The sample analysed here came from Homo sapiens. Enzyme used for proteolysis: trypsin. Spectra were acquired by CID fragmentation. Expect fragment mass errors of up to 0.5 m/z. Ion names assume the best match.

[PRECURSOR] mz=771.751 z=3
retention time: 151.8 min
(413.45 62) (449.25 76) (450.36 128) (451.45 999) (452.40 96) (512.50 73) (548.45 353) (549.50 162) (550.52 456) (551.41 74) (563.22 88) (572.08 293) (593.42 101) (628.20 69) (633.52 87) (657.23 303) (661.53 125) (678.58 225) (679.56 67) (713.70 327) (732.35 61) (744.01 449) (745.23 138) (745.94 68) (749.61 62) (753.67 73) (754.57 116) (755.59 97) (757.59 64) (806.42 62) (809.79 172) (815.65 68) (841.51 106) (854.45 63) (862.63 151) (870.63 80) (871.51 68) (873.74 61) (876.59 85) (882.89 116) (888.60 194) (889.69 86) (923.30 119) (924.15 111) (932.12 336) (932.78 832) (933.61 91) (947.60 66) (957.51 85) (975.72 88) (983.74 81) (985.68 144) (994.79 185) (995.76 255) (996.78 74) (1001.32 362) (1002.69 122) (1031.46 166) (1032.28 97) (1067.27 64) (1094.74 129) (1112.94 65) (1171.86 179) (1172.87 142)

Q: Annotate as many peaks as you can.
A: 413.45 -> y4^2, 451.45 -> y1, 452.40 -> y1 13C, 550.52 -> y2, 551.41 -> y2 13C, 572.08 -> y7^2, 657.23 -> y9^2, 661.53 -> y3-17, 678.58 -> y3, 679.56 -> y3 13C, 713.70 -> y10^2, 873.74 -> b17-18^2, 882.89 -> b17^2, 888.60 -> b9, 889.69 -> b9 13C, 923.30 -> b18-18^2, 932.12 -> b18^2, 1171.86 -> b12, 1172.87 -> b12 13C

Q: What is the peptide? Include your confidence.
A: EGTIGDMAILGITESFQVK(tmtpro), 99%

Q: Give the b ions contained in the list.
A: b9, b12, b17 and b18.

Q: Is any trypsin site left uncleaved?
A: No missed sites.

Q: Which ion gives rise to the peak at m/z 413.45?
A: That's y4^2 at m/z 413.45, in other words the last 4 residues (FQVK), charge 2+.

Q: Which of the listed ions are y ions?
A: y1, y2, y3, y4, y7, y9 and y10.